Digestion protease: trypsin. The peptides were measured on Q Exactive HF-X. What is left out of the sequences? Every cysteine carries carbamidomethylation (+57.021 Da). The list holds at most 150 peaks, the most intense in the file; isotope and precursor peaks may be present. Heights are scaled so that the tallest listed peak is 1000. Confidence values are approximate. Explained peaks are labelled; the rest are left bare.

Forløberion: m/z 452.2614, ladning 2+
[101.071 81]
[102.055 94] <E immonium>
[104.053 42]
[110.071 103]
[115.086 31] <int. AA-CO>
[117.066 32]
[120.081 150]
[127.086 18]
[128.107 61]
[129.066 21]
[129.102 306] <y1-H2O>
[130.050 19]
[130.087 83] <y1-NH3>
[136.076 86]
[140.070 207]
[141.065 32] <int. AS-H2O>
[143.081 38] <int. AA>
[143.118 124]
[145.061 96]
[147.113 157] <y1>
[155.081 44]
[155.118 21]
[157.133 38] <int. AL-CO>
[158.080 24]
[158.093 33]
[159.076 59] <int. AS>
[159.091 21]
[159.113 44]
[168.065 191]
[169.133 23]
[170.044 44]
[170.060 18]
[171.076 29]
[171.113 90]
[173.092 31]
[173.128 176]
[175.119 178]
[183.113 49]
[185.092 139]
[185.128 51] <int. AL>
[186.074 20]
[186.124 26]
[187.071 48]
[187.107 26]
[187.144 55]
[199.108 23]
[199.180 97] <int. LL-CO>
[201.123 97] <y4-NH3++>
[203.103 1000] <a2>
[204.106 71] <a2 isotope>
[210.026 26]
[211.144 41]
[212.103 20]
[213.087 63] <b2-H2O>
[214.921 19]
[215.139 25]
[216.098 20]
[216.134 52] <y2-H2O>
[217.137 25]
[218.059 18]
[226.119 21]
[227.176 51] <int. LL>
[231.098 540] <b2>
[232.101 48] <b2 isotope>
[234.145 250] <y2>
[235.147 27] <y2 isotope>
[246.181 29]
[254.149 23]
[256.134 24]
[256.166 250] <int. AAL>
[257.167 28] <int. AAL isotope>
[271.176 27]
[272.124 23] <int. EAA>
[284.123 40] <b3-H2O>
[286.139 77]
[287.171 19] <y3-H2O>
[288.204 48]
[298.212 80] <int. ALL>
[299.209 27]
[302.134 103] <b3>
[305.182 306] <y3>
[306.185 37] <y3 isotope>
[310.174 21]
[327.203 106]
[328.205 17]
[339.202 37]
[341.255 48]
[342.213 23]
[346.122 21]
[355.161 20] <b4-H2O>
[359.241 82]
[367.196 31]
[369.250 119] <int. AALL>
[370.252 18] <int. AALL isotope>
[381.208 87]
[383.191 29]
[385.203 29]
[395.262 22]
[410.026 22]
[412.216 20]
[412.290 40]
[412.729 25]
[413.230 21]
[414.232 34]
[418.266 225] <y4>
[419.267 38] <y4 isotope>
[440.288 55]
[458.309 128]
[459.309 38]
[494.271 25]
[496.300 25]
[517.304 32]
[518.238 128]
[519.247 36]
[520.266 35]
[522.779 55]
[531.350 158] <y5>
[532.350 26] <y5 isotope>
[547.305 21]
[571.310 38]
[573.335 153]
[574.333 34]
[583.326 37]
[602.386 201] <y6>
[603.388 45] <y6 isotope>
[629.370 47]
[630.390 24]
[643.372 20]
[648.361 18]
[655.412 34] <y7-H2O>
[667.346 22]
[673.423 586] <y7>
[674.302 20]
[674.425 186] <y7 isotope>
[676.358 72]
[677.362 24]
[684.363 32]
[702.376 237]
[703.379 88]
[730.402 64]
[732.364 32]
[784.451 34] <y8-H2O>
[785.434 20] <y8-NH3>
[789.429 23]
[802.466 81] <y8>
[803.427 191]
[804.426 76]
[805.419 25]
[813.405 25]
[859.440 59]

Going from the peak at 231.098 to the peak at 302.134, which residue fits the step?
The match is alanine (A): gap 71.036, residue mass 71.037.

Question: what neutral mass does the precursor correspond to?
(m/z − 1.00728) × 2 = 902.508 Da.

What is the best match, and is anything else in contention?
TEAALLASK 99%

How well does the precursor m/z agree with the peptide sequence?
The theoretical value, m/z 452.2609, yields a relative error of +1.1 ppm.

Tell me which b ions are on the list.
b2 and b3.

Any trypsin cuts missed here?
The peptide contains none.